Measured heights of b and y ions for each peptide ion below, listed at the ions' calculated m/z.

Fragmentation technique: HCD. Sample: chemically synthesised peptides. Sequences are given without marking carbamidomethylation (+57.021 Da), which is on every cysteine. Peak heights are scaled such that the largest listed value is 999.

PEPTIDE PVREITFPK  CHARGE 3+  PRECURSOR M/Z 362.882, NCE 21
147.113 110 y1
197.128 20 b2
241.640 110 b4^2+
244.166 280 y2
246.644 20 y4^2+
298.182 110 b5^2+
348.706 170 b6^2+
353.230 10 b3
391.234 100 y3
422.240 150 b7^2+
445.758 280 y7^2+
470.766 30 b8^2+
482.272 80 b4
492.282 160 y4
495.293 999 y8^2+
595.356 60 b5
605.366 20 y5
696.404 160 b6
843.472 190 b7

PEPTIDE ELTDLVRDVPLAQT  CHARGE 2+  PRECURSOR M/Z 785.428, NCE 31
120.066 40 y1
243.134 90 b2
248.124 270 y2
319.161 90 y3
414.235 20 b7^2+
459.209 60 b4
471.748 50 b8^2+
521.282 110 b9^2+
529.298 400 y5
569.809 140 b10^2+
572.293 30 b5
626.351 30 b11^2+
661.869 50 b12^2+
827.462 40 b7
899.495 100 y8
942.489 420 b8
998.563 90 y9
1041.557 999 b9
1111.647 30 y10
1226.674 70 y11
1251.694 470 b11
1322.731 759 b12
1327.722 110 y12

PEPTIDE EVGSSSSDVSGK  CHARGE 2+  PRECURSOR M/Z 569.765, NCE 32
147.113 420 y1
204.134 150 y2
229.118 170 b2
291.166 480 y3
373.172 40 b4
390.235 170 y4
505.262 140 y5
592.294 360 y6
679.326 579 y7
766.358 619 y8
853.390 200 y9
910.411 999 y10
1009.480 40 y11

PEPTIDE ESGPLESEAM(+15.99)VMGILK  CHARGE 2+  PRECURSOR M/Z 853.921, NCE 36
147.113 636 y1
217.082 143 b2
260.197 869 y2
371.156 52 b4
373.281 91 y3
430.302 999 y4
484.240 234 b5
561.343 869 y5
613.283 78 b6
660.411 402 y6
807.447 91 y7
878.484 311 y8
1007.526 182 y9
1094.558 791 y10
1223.601 350 y11
1336.685 65 y12

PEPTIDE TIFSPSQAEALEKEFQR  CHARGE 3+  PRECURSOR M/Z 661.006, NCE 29
175.119 20 y1
215.139 260 b2
303.178 10 y2
362.207 40 b3
449.239 20 b4
450.246 30 y3
579.289 40 y4
610.817 10 y10^2+
633.324 20 b6
674.846 50 y11^2+
718.362 70 y12^2+
766.889 739 y13^2+
810.405 370 y14^2+
836.426 40 y6
883.939 999 y15^2+
949.510 40 y7
1020.547 50 y8
1149.590 40 y9
1220.627 40 y10
1435.718 20 y12

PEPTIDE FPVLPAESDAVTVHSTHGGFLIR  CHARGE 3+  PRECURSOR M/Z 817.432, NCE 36
175.119 210 y1
245.128 999 b2
288.203 50 y2
344.197 629 b3
400.232 40 y7^2+
401.287 60 y3
457.281 280 b4
494.272 50 y9^2+
548.355 30 y4
562.802 170 y10^2+
605.377 70 y5
612.336 40 y11^2+
662.398 320 y6
662.860 90 y12^2+
712.394 60 y13^2+
747.912 90 y14^2+
799.457 270 y7
805.426 50 y15^2+
848.942 90 y16^2+
900.505 250 y8
913.463 90 y17^2+
948.982 90 y18^2+
956.472 20 b9
987.537 599 y9
997.508 340 y19^2+
1027.510 20 b10
1054.050 30 y20^2+
1124.596 829 y10
1126.578 90 b11
1223.664 270 y11
1324.712 490 y12
1326.694 60 b13
1423.781 120 y13
1494.818 90 y14
1609.844 40 y15
1696.877 50 y16
1825.919 20 y17
1896.956 10 y18

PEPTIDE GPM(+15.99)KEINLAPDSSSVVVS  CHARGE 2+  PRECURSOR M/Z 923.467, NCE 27
205.118 100 y2
302.117 20 b3
304.187 50 y3
430.212 70 b4
485.755 20 b9^2+
559.254 80 b5
591.795 20 b11^2+
635.311 50 b12^2+
664.351 10 y7
672.339 589 b6
678.827 40 b13^2+
722.343 120 b14^2+
771.877 280 b15^2+
779.378 20 y8
786.381 140 b7
821.411 350 b16^2+
870.945 140 b17^2+
876.431 390 y9
899.466 450 b8
947.468 160 y10
970.503 999 b9
1067.555 20 b10
1174.595 20 y12
1182.582 40 b11
1269.614 20 b12
1356.646 20 b13
1443.678 30 b14
1542.747 60 b15
1641.815 20 b16

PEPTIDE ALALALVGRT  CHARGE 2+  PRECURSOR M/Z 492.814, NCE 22
120.066 330 y1
185.128 470 b2
256.166 649 b3
276.167 50 y2
333.188 440 y3
365.235 80 y7^2+
369.250 320 b4
400.753 100 y8^2+
432.257 460 y4
433.285 190 b9^2+
440.287 370 b5
457.295 40 y9^2+
545.341 719 y5
553.371 210 b6
616.378 999 y6
652.439 180 b7
729.462 440 y7
800.499 689 y8

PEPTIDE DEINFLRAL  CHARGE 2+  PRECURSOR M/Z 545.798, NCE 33
132.102 30 y1
203.139 30 y2
245.077 649 b2
358.161 50 b3
359.240 160 y3
472.204 20 b4
472.324 270 y4
619.272 20 b5
619.393 390 y5
733.436 999 y6
846.520 340 y7
888.457 30 b7
959.495 10 b8

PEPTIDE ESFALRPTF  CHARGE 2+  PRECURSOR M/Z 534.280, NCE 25
166.086 180 y1
217.082 160 b2
267.134 30 y2
352.708 30 y6^2+
364.150 50 b3
364.187 340 y3
426.242 240 y7^2+
435.187 60 b4
451.740 10 b8^2+
469.758 30 y8^2+
520.288 959 y4
548.271 20 b5
633.372 999 y5
704.409 839 y6
851.477 340 y7
902.473 40 b8
938.509 50 y8

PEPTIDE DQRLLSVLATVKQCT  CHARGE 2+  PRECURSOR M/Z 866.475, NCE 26
408.155 125 y3
536.250 250 y4
726.930 375 b13^2+
806.946 375 b14^2+
808.961 999 y14^2+
1196.700 250 b11

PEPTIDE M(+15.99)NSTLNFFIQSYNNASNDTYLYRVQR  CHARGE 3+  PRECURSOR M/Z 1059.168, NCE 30
175.119 244 y1
262.086 999 b2
349.118 266 b3
402.246 67 y3
549.806 355 y8^2+
743.376 89 y12^2+
800.397 67 y13^2+
824.361 89 b7
857.419 178 y14^2+
938.950 266 y15^2+
982.466 377 y16^2+
1046.496 555 y17^2+
1098.605 311 y8
1103.038 577 y18^2+
1176.572 821 y19^2+
1250.106 422 y20^2+
1307.128 599 y21^2+
1363.670 244 y22^2+
1414.194 200 y23^2+
1414.707 821 y11

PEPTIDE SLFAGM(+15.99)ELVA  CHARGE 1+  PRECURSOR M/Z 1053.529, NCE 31
201.123 240 b2
348.192 749 b3
419.229 230 b4
476.250 250 b5
623.286 340 b6
752.328 999 b7
865.412 659 b8

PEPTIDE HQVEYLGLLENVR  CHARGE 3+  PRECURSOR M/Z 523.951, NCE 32
175.119 120 y1
247.622 10 b4^2+
266.125 180 b2
274.187 40 y2
315.682 100 y5^2+
329.153 10 b5^2+
365.193 90 b3
372.224 20 y6^2+
385.695 40 b6^2+
388.230 290 y3
414.206 40 b7^2+
494.236 370 b4
517.273 949 y4
630.357 999 y5
657.299 709 b5
743.441 160 y6
770.383 80 b6
800.462 789 y7
827.405 659 b7
913.547 40 y8
940.489 210 b8